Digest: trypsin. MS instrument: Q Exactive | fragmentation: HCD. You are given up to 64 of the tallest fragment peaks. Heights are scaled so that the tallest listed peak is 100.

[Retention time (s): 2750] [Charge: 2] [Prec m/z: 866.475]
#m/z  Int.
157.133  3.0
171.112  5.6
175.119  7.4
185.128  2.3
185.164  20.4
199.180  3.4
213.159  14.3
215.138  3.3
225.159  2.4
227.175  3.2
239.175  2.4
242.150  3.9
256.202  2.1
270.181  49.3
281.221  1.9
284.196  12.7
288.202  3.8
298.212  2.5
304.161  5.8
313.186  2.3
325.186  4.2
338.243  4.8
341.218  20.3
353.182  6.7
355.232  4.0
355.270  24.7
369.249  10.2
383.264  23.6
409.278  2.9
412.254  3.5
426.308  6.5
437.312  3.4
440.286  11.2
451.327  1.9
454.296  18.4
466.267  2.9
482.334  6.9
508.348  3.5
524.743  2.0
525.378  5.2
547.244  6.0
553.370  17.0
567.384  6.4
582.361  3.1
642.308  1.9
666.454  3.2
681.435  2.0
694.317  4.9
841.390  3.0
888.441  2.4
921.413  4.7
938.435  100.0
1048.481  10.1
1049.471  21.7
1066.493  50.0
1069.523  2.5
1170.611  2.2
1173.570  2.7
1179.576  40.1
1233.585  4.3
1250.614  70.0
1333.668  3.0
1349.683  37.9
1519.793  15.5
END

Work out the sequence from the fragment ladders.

The precursor ion at m/z 866.475 carries charge 2+, so its neutral mass is 1730.935 Da.

Here is the y series, read from the C-terminus and starting from water plus a proton (19.018):
y1 175.119: +156.101 = R
y2 304.161: +129.042 = E
y? 547.244: +243.083 = tentatively D + Q, or E + N, or G + W, order unknown
y? 694.317: +147.073 = F
y? 841.390: +147.073 = F
y? 938.435: +97.045 = P
y? 1066.493: +128.058 = Q
y? 1179.576: +113.083 = L/I
y? 1250.614: +71.038 = A
y? 1349.683: +99.069 = V
y? 1519.793: +170.110 = tentatively A + V, or G + L/I, order unknown
Subtracting the last y ion from MH+: 212.15 = tentatively L/I + V, order unknown

b ions, from the N-terminus, starting at a proton (1.007):
b2 213.159: +212.152 = tentatively L/I + V, order unknown
b3 270.181: +57.022 = G
b4 383.264: +113.083 = L/I
b5 482.334: +99.070 = V
b6 553.370: +71.036 = A
b7 666.454: +113.084 = L/I

Partial sequence: [gap 212.152]GLVALQPFF[gap 243.083]ER. L stands for leucine or isoleucine, which have the same mass.

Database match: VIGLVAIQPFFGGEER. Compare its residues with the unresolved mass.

Gap 212.152 -> VI (212.152)
Gap 243.083 -> GGE (243.086)
Calculated mass 1730.936 Da; observed 1730.935 Da.

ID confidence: very strong
Labelled peaks: 157.13 = int AI-CO | 171.11 = int IG | 175.12 = y1 | 185.13 = int AI | 185.16 = a2 | 213.16 = b2 | 242.15 = int IQ | 270.18 = b3 | 284.20 = int IGL | 304.16 = y2 | 313.19 = int AIQ | 341.22 = int GLVA | 355.27 = a4 | 383.26 = b4 | 412.25 = int VAIQ | 482.33 = b5 | 524.74 = y9-H2O 2+ | 525.38 = a6 | 547.24 = y5 | 553.37 = b6 | 666.45 = b7 | 694.32 = y6 | 841.39 = y7 | 921.41 = y8-NH3 | 938.44 = y8 | 1048.48 = y9-H2O | 1049.47 = y9-NH3 | 1066.49 = y9 | 1179.58 = y10 | 1233.59 = y11-NH3 | 1250.61 = y11 | 1349.68 = y12 | 1519.79 = y14